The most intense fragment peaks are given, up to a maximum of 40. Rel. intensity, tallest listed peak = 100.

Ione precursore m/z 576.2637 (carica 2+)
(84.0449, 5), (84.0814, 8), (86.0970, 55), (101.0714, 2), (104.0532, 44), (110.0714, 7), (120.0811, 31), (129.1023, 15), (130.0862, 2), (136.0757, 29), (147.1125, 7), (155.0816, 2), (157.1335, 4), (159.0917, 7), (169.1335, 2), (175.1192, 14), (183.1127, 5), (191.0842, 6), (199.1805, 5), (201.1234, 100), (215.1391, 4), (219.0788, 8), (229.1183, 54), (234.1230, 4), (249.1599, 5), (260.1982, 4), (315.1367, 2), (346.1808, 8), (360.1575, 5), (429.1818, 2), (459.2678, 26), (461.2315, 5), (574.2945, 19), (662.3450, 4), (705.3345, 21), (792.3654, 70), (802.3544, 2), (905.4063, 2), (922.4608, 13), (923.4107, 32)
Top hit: DLMSMDLGNR, probability 99%
Theoretical neutral mass: 1150.5111 Da | Mass error: +1.5 ppm | Bonds covered: 7 of 9 | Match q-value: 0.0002 | Species: Nematostella vectensis | Order taken from the database: D1-L2, G8-N9
Fragment ions:
(84.0449, 5) ?, (84.0814, 8) ?, (86.0970, 55) L/I immonium, (101.0714, 2) ?, (104.0532, 44) M immonium, (110.0714, 7) ?, (120.0811, 31) ?, (129.1023, 15) ?, (130.0862, 2) ?, (136.0757, 29) ?, (147.1125, 7) ?, (155.0816, 2) ?, (157.1335, 4) ?, (159.0917, 7) ?, (169.1335, 2) ?, (175.1192, 14) y1, (183.1127, 5) ?, (191.0842, 6) internal-MS-28, (199.1805, 5) ?, (201.1234, 100) a2, (215.1391, 4) ?, (219.0788, 8) internal-MS, (229.1183, 54) b2, (234.1230, 4) ?, (249.1599, 5) ?, (260.1982, 4) ?, (315.1367, 2) ?, (346.1808, 8) y3, (360.1575, 5) b3, (429.1818, 2) b4-18, (459.2678, 26) y4, (461.2315, 5) ?, (574.2945, 19) y5, (662.3450, 4) ?, (705.3345, 21) y6, (792.3654, 70) y7, (802.3544, 2) ?, (905.4063, 2) y8-18, (922.4608, 13) ?, (923.4107, 32) y8

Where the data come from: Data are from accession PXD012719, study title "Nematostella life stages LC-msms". The origin of the sample is Nematostella vectensis. Proteins were proteolysed with trypsin. The spectra were recorded on Q Exactive. Fragments with a clear isotope pattern were recalculated as singly charged ions.